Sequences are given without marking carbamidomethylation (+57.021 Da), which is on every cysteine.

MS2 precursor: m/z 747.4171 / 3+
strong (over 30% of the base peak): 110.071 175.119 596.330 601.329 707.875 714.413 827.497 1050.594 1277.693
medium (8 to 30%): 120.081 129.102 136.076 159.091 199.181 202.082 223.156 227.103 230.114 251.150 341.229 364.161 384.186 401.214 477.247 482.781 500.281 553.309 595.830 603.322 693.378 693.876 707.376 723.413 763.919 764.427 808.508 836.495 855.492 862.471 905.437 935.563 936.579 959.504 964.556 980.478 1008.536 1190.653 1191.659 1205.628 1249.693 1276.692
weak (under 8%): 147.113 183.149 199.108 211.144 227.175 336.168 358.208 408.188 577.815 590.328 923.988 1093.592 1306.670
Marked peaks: 175.12 [y1 +R], 401.21 [y3 +PE], 500.28 [y4 +V], 601.33 [y5 +T], 714.41 [y6 +I], 827.50 [y7 +L], 964.56 [y8 +H], 482.78 [y8^2], 1093.59 [y9 +E], 1190.65 [y10 +P], 595.83 [y10^2], 341.23 [b3 +ALR], 553.31 [b5 +PD], 723.41 [b7 +LG], 836.50 [b8 +I], 935.56 [b9 +V], 1050.59 [b10 +D], 1276.69 [b12 +PE], 707.38 [b13^2 +H], 763.92 [b14^2 +L], 384.19 [y3-NH3], 693.88 [y12-H2O^2], 862.47 [b16-NH3^2], 808.51 [a8], 199.11 [int PE-CO], 199.18 [int LI-CO], 223.16 [int HL-CO], 227.10 [int PE], 227.18 [int LI], 251.15 [int HL], 364.16 [int PEH], 477.25 [int PEHL], 590.33 [int PEHLI], 110.07 [imm. H], 596.33 [y10^2+i], 707.88 [b13^2+i], 764.43 [b14^2+i], 1191.66 [y10+i], 1277.69 [b12+i]
Hits:
1) ALRPDLGIVDPEHLITVPER, 99%
Chemical formula: C100H166N28O30 | Calculated mass: 2239.2325 Da | Error: -1.3 ppm | Intensity explained: 80% | Source protein: hydroxyacid-oxoacid transhydrogenase (DPMN_072414, A0A9D3Z8I2) | Observed mass: 2239.229 Da | Residues the ladder does not order: A1-R3, P4-D5, L6-G7, P18-E19

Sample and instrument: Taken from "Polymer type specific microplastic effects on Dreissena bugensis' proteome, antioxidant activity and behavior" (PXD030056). organism=Dreissena rostriformis bugensis. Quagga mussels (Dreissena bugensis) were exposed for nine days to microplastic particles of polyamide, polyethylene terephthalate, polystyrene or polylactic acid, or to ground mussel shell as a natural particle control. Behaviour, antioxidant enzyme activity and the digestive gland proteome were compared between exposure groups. Digestion protease: trypsin. MS/MS acquired on Q Exactive HF-X.